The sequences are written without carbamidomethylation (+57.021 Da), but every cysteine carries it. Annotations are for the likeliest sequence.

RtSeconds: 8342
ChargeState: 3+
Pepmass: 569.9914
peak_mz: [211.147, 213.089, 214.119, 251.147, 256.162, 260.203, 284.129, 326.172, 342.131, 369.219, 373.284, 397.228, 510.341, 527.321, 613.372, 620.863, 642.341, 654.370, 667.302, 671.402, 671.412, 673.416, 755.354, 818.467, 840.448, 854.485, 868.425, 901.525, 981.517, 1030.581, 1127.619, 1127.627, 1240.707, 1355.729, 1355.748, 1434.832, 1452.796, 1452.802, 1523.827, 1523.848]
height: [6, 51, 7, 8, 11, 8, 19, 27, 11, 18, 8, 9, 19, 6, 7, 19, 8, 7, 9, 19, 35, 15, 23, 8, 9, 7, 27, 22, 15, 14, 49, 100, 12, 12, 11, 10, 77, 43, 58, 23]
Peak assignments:
y2 +IK: 260.203
y3 +L: 373.284
y4 +H: 510.341
y5 +Y: 673.416
y7 +DL: 901.525
y8 +E: 1030.581
y9 +P: 1127.619
y10 +L: 1240.707
y10^2: 620.863
y11 +D: 1355.729
y12 +P: 1452.796
y13 +A: 1523.827
int APD: 284.129
int PDL: 326.172
int PED: 342.131
int PDLPED: 667.302
Top candidate: ALAPDLPEDLYHLIK (probable)
Chemical formula: C80H126N18O23; Monoisotopic mass: 1706.9243 Da; Precursor error: +16.4 ppm; Bond coverage: 11 of 14; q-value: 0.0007; Order taken from the database: A1-L2, D9-L10, I14-K15

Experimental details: The sample analysed here came from Xenopus laevis. Sample details: material: chromatin immunoprecipitate from sperm nuclei replicated in egg extract; extract: formaldehyde cross-linked chromatin immunoprecipitation, in-gel tryptic digest. The protease here was trypsin. What were the spectra measured on? TripleTOF 4600.